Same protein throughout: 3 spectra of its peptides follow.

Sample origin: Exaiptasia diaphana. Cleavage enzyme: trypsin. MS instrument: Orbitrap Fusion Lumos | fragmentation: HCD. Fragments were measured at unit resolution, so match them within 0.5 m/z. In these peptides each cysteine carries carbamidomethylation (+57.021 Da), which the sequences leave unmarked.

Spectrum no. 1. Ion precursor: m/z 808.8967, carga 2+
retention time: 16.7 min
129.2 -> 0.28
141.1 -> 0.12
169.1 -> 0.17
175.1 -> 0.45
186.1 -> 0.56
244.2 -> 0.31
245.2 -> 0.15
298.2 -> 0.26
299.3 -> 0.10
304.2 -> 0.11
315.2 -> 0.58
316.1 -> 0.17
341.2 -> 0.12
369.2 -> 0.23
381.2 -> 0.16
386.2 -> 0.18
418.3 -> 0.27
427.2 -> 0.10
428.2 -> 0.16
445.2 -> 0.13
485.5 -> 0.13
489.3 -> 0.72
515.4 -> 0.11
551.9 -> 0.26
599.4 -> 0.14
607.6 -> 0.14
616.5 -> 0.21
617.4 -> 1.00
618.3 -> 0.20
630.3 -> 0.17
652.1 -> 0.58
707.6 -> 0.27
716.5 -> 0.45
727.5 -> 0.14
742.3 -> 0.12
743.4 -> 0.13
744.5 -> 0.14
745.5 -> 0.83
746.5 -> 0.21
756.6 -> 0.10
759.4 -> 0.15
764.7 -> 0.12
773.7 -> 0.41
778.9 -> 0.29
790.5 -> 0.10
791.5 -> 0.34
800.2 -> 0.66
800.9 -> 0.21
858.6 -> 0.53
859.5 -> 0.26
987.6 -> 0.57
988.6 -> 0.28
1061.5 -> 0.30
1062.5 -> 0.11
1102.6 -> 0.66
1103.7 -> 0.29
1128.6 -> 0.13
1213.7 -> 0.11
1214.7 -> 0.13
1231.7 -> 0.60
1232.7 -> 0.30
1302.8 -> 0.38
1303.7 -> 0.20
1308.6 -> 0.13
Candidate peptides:
- ANEAEDELKKANER: confident, 99%
Peak identities:
169.1 b2-NH3
175.1 y1
186.1 b2
298.2 b3-NH3
304.2 y2
315.2 b3
369.2 b4-NH3
386.2 b4
418.3 y3
485.5 y8-H2O++
489.3 y4
515.4 b5
551.9 y9++
599.4 y5-H2O
616.5 y10++
617.4 y5
618.3 y5 isotope
630.3 b6
652.1 y11++
707.6 y12-H2O++
716.5 y12++
727.5 y6-H2O
742.3 b7-NH3
745.5 y6
746.5 y6 isotope
759.4 b7
773.7 y13++
800.2 precursor-H2O++
858.6 y7
859.5 y7 isotope
987.6 y8
988.6 y8 isotope
1102.6 y9
1103.7 y9 isotope
1128.6 b10
1213.7 y10-H2O
1231.7 y10
1232.7 y10 isotope
1302.8 y11
1303.7 y11 isotope

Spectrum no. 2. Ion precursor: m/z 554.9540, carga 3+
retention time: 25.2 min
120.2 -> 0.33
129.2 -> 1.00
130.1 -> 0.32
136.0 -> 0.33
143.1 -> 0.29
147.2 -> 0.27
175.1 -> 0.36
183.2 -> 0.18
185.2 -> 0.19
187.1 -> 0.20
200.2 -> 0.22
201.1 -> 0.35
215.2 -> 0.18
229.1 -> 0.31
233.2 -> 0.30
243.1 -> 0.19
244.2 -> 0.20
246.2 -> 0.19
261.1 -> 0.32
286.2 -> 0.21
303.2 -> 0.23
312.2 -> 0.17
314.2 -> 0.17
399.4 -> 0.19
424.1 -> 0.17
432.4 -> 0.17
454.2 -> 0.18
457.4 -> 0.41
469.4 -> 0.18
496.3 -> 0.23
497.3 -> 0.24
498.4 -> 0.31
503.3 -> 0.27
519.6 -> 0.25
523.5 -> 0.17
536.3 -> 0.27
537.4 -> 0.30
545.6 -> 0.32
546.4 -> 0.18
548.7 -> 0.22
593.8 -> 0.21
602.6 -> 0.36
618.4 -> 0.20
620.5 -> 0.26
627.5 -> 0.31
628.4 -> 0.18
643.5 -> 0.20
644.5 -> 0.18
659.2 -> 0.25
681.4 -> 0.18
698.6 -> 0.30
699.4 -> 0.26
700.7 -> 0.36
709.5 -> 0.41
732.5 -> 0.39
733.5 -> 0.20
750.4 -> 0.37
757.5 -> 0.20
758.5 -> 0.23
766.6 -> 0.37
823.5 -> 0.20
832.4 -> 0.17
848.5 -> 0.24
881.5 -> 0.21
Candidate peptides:
- MNTLKETLNDAEKR: confident, 99%
Peak identities:
175.1 y1
246.2 b2
303.2 y2
432.4 y3
503.3 y4
523.5 b9++
602.6 y10++
618.4 y5
659.2 y11++
709.5 y12++
732.5 y6
733.5 y6 isotope
766.6 y13++

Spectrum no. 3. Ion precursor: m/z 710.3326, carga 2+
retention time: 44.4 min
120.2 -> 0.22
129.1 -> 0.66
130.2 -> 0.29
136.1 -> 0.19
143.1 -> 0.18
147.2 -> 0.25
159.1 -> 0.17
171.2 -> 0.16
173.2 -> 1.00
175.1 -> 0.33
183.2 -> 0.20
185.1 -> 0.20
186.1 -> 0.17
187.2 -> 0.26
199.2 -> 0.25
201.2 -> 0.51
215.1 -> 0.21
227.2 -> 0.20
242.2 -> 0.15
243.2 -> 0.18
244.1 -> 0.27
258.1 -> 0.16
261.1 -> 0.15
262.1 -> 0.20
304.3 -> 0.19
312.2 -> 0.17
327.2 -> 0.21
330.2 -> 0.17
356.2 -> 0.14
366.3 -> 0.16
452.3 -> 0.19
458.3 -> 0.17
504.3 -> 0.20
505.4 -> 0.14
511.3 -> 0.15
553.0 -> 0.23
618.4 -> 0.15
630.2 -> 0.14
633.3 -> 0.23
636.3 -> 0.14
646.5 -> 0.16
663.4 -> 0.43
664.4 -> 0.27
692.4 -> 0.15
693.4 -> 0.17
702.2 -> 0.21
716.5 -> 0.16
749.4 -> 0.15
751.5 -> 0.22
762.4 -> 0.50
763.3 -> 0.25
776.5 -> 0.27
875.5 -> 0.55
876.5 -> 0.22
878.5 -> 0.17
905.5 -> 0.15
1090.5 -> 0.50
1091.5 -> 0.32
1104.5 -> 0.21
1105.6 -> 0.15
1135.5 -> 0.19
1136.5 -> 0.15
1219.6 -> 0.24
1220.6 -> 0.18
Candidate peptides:
- SLESQLEEAEER: confident, 99%
Peak identities:
173.2 a2
175.1 y1
183.2 b2-H2O
201.2 b2
304.3 y2
312.2 b3-H2O
330.2 b3
504.3 y4
633.3 y5
762.4 y6
763.3 y6 isotope
875.5 y7
876.5 y7 isotope
1090.5 y9
1091.5 y9 isotope
1219.6 y10
1220.6 y10 isotope

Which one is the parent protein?
Tropomyosin (A0A913Y901).

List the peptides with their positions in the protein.
MNTLKETLNDAEKR (8-21), ANEAEDELKKANER (22-35), SLESQLEEAEER (185-196).

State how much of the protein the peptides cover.
The peptides include 40 of the 242 residues of the protein (17%).